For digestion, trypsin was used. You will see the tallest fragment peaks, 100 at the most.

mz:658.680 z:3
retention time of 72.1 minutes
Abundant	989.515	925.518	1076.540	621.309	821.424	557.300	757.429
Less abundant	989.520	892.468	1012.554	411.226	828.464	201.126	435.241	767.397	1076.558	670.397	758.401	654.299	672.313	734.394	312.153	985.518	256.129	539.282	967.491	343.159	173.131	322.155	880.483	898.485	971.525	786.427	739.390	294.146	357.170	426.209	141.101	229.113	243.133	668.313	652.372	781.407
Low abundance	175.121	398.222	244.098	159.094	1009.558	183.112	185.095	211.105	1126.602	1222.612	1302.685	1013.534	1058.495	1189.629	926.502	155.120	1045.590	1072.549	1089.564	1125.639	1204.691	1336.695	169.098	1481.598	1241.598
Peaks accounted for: 141.101 is int. PA-CO, 159.094 is immonium W, 169.098 is int. PA, 175.121 is y1, 185.095 is int. SP, 201.126 is a2, 211.105 is b2-H2O, 229.113 is b2, 256.129 is int. SPA, 312.153 is b3-H2O, 322.155 is y2, 343.159 is int. VQD, 357.170 is int. QDL, 411.226 is y6++, 435.241 is y3, 539.282 is b5-H2O, 557.300 is b5, 621.309 is y4, 654.299 is b6-H2O, 670.397 is y5-CH4SO, 672.313 is b6, 734.394 is y5, 757.429 is y6-CH4SO, 767.397 is b7-H2O, 821.424 is y6, 828.464 is y7-CH4SO, 880.483 is b8-H2O, 892.468 is y7, 898.485 is b8, 925.518 is y8-CH4SO, 967.491 is b9-H2O, 971.525 is y8-H2O, 985.518 is b9, 989.520 is y8, 1012.554 is y9-CH4SO, 1076.558 is y9, 1125.639 is y10-CH4SO, 1189.629 is y10, 1222.612 is b12-H2O, 1302.685 is y11, 1336.695 is b13-NH3
Call: EVTVQDLLSPASIWLM(+15.99)R
Probability correct: 0.99
Mods: oxidation on M16 | Chemical formula: C88H144N22O27S | Calculated mass: 1973.0292 Da | Backbone bonds with an ion: 13 of 16 | Stretches of unproven order: E1-V2, T3-Q5